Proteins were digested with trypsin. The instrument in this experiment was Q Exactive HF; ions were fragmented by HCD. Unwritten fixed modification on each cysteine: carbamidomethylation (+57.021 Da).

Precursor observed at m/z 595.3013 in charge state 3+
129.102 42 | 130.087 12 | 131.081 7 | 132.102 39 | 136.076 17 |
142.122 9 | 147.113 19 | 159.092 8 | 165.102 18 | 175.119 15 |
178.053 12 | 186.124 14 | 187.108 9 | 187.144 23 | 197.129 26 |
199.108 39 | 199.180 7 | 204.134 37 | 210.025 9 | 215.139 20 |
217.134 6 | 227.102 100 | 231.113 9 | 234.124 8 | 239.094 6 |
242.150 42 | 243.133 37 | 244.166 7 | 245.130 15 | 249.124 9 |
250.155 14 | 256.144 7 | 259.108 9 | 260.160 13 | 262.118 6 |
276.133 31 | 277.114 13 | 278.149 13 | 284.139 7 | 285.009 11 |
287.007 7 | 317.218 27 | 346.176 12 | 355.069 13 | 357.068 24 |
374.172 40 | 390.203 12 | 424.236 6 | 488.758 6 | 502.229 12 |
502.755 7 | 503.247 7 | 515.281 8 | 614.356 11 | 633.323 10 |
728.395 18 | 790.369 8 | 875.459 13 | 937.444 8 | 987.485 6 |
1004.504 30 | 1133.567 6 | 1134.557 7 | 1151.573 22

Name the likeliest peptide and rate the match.
LTGKDVNFEFPEFQL (99%)

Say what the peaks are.
y1 132.102; y2 260.160; y5 633.323; b2 215.139; b5 515.281; b6 614.356; b7 728.395; b8 875.459; b9 1004.504; b9²⁺ 502.755; b10 1151.573; y2-H2O 242.150; y2-NH3 243.133; y3-NH3 390.203; b2-H2O 197.129; b9-NH3 987.485; b10-H2O 1133.567; b10-NH3 1134.557; a2 187.144; a3 244.166; EFP internal 374.172; PEFQ internal 502.229

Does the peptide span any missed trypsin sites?
Number missed: 1, directly after K4.

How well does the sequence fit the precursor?
m/z calculated: 595.3016. Resulting error: -0.4 ppm.

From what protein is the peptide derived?
Small ribosomal subunit protein eS7 (RPS7, P62081), residues 180 to 194.